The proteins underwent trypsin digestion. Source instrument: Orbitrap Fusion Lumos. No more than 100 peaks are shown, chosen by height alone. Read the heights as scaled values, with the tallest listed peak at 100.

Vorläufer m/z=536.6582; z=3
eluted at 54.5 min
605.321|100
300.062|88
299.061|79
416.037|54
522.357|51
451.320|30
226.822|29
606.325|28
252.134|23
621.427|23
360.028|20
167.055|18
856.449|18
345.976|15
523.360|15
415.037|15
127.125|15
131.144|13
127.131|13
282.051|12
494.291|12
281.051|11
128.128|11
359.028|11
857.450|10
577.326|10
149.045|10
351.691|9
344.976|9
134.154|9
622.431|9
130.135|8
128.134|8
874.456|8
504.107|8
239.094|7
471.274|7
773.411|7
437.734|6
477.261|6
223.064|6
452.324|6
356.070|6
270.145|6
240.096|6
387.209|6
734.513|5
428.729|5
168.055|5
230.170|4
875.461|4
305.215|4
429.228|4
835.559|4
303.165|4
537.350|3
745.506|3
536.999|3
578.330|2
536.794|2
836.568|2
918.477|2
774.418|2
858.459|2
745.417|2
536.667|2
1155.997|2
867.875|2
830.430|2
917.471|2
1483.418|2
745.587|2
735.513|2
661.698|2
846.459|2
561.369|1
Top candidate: [+304.2071]-DGQPATLVAK[+304.2071] - confident
Mods: a TMTpro tag on the N-terminus and a TMTpro tag on K10
Share of listed intensity explained: 48%
Backbone bonds with an ion: 7 of 9
Precursor neutral mass: 1606.953 Da
Ions assigned:
- 451.320: y1
- 522.357: y2
- 621.427: y3
- 734.513: y4
- 835.559: y5
- 477.261: b2
- 605.321: b3
- 773.411: b5
- 874.456: b6
- 856.449: b6-H2O
- 577.326: a3
- 745.417: a5
- 846.459: a6
- 252.134: internal PAT-H2O
- 270.145: internal PAT
- 305.215: cleaved tag
- 127.125: reporter
- 127.131: reporter
- 128.128: reporter
- 128.134: reporter
- 130.135: reporter
- 131.144: reporter
- 134.154: reporter
- 452.324: y1 isotope
- 523.360: y2 isotope
- 578.330: a3 isotope
- 606.325: b3 isotope
- 622.431: y3 isotope
- 735.513: y4 isotope
- 774.418: b5 isotope
- 836.568: y5 isotope
- 857.450: b6-H2O isotope
- 858.459: b6-H2O 2nd isotope
- 875.461: b6 isotope